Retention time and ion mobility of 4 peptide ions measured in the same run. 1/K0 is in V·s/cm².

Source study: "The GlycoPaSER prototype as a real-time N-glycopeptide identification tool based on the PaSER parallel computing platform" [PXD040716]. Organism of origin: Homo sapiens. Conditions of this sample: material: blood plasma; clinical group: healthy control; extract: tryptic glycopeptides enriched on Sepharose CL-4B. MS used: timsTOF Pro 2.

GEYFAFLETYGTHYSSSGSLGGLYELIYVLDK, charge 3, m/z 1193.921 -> 1/K0 1.198, RT 16.5 min
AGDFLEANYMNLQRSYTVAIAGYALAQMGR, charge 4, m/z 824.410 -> 1/K0 1.174, RT 15.1 min
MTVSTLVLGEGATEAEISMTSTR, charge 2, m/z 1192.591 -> 1/K0 1.313, RT 12.7 min
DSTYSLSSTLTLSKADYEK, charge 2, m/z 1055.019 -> 1/K0 1.289, RT 10.2 min